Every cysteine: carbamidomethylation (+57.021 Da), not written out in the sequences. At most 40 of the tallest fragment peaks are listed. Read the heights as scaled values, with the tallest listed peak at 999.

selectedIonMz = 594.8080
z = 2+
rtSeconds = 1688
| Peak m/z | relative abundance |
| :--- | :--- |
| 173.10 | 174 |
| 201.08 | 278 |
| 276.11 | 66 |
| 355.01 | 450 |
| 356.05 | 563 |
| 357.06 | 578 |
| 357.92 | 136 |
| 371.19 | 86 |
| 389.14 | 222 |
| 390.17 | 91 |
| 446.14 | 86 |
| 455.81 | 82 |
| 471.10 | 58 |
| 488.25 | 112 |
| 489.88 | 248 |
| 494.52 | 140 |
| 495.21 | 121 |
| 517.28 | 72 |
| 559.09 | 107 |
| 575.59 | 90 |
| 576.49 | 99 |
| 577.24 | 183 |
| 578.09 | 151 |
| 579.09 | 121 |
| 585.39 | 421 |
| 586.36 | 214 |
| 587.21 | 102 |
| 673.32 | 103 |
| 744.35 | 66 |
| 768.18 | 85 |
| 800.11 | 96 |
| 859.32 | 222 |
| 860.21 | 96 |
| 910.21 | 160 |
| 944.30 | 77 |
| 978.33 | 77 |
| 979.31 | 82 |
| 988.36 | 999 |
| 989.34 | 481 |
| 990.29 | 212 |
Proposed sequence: TVEDANAVIEK (confident, 99%)
Modifications: none; Calculated monoisotopic mass: 1187.6034 Da; Error: -1.6 ppm; Intensity explained: 45%; Cleavages seen: 7 of 10; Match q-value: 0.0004; Precursor neutral mass: 1187.601 Da; Stretches of unproven order: T1-V2, N6-A7, E10-K11
Interpreted peaks:
a2	173.10
b2	201.08
y2	276.11
y3-H2O	371.19
y3	389.14
y4-NH3	471.10
y4	488.25
y9²⁺	495.21
precursor-H2O²⁺	585.39
y6	673.32
y7	744.35
y8	859.32
y8 isotope	860.21
y9	988.36
y9 isotope	989.34

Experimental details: Proteins were digested with trypsin. MS2 fragmentation method: CID. Fragment masses are of low resolution, good to about 0.5 m/z.